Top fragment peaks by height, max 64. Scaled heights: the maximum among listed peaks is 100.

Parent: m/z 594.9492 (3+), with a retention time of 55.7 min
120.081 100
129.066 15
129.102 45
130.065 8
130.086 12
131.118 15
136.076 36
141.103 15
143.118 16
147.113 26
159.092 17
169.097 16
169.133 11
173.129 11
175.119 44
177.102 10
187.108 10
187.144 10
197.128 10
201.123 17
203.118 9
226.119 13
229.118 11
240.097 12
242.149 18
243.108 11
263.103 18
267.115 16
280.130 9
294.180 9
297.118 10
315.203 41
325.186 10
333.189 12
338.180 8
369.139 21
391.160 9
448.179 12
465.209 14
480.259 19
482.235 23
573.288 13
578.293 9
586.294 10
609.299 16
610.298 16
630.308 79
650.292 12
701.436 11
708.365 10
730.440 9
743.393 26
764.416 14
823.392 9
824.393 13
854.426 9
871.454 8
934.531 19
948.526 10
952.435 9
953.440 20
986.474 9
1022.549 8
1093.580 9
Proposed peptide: M[+15.9949]FQGGIFDQLGGGFHR
Estimated probability: 90%
Competing matches: none found
PTMs: oxidation on M1
Formula: C80H115N23O22S
Intensity explained: 31%
Bond coverage: 7 of 15
Measured neutral mass: 1781.826 Da
What each peak is: 120.081 = immonium F, 175.119 = y1, 243.108 = internal-QGG, 267.115 = a2, 391.160 = internal-FDQ, 573.288 = y5, 586.294 = b6-CH4SO, 630.308 = y6, 650.292 = b6, 743.393 = y7, 854.426 = y8-NH3, 871.454 = y8, 986.474 = y9

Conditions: Sample conditions: organism: Metallosphaera javensis; material: whole cells; treatment: none (host monoculture). The proteins were cleaved with trypsin. Data were collected with HCD fragmentation on Orbitrap Exploris 480.